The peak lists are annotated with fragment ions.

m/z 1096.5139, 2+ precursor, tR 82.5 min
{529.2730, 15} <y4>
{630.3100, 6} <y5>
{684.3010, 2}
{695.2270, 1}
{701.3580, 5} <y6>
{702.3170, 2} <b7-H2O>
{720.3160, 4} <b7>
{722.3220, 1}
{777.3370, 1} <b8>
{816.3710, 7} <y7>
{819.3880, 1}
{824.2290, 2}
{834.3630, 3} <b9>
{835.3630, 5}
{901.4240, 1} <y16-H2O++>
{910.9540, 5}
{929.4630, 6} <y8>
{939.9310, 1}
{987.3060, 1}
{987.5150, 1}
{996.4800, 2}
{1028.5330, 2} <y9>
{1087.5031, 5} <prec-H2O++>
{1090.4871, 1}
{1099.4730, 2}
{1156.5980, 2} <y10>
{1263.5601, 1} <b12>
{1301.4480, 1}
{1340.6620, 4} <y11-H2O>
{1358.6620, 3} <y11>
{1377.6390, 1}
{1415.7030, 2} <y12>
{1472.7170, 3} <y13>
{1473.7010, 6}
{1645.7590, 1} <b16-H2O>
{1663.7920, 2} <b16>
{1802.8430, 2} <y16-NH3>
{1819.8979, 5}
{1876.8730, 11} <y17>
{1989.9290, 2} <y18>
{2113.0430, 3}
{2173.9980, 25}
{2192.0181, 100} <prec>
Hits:
1) SDLGPSYGGW[Oxidation]QVLDATPQER (confidence 0.90)
Modifications: oxidation on W10
Formula: C95H142N26O34
Theoretical neutral mass: 2191.0182 Da
Precursor error: -2.2 ppm
Share of listed intensity explained: 73%
Observed mass: 2191.013 Da
Order not fixed by the main ion series: S1-D2, G4-Y7, P17-R20

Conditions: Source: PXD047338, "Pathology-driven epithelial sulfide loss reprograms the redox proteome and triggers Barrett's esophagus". Source organism: Homo sapiens. The study examines protein persulfidation and total proteome changes in esophageal epithelium across healthy squamous, reflux-exposed (GERD) and metaplastic (Barrett's esophagus) tissue from patients. Experimental models altering hydrogen sulfide levels are also used. Sample details: material: esophageal biopsy. The digest was prepared with trypsin. Data acquired on timsTOF Pro 2.